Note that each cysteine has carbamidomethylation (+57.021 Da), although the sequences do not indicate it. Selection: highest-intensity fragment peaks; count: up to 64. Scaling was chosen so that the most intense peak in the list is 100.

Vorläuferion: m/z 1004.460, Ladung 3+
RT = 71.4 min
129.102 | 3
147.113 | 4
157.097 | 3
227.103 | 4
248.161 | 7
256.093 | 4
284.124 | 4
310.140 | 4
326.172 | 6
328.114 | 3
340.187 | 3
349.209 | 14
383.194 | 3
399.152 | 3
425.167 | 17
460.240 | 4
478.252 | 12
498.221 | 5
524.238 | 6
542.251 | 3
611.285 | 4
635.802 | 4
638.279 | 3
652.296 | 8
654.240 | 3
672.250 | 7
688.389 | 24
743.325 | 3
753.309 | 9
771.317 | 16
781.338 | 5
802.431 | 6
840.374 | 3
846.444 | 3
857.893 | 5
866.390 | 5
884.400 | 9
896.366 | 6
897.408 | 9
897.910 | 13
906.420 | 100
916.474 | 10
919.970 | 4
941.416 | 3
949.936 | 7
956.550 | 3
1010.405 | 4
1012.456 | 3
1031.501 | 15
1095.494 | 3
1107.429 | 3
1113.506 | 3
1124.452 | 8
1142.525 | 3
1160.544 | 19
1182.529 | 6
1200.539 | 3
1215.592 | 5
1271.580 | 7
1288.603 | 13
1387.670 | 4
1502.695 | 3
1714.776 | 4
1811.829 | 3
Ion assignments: 129.102 -> y_1-H2O, 147.113 -> y_1, 227.103 -> internal-PE, 248.161 -> y_2, 256.093 -> b_3-H2O, 284.124 -> internal-GPE, 310.140 -> internal-PPD, 326.172 -> internal-PEV, 328.114 -> internal-PDD, 340.187 -> internal-PIE, 349.209 -> y_3, 383.194 -> internal-GPEV, 399.152 -> internal-DGPE, 425.167 -> internal-PPDD, 460.240 -> y_4-H2O, 478.252 -> y_4, 524.238 -> internal-PPDDV, 635.802 -> y_11-H2O++, 652.296 -> internal-PPDDVQ, 654.240 -> b_7-H2O, 672.250 -> b_7, 688.389 -> y_6, 743.325 -> a_8, 753.309 -> b_8-H2O, 771.317 -> b_8, 802.431 -> y_7, 857.893 -> y_15++, 866.390 -> b_9-H2O, 884.400 -> b_9, 897.408 -> y_16-H2O++, 897.910 -> y_16-NH3++, 906.420 -> y_16++, 916.474 -> y_8, 941.416 -> y_17-NH3++, 949.936 -> y_17++, 1012.456 -> b_10, 1031.501 -> y_9, 1095.494 -> b_11-H2O, 1113.506 -> b_11, 1142.525 -> y_10-H2O, 1160.544 -> y_10, 1182.529 -> b_12-H2O, 1200.539 -> b_12, 1271.580 -> y_11-NH3, 1288.603 -> y_11, 1387.670 -> y_12, 1502.695 -> y_13, 1714.776 -> y_15, 1811.829 -> y_16
Interpretation: DSADGPEVIQTSPPDDVQEDNNPIETTK, high, 99%
Modified residues: none; Elemental formula: C124H195N33O54; Cleavages seen: 19 of 27; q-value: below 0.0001; Protein match: Rab-GAP TBC domain-containing protein (KIW84_061009, A0A9D5A639); Protein's organism: Pisum sativum; Observed mass: 3010.358 Da; Stretches of unproven order: D1-E7, P14-D15, P23-I24

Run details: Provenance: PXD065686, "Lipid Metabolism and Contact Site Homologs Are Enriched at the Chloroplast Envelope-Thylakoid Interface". The sample analysed here came from Lathyrus oleraceus. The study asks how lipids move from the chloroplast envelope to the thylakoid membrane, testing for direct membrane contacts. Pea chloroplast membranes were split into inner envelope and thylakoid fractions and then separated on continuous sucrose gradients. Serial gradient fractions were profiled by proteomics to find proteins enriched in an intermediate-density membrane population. Sample conditions: material: chloroplast membrane fraction; extract: sucrose gradient membrane fraction, in-gel tryptic digest. Protease used: trypsin. Source instrument: Orbitrap Eclipse.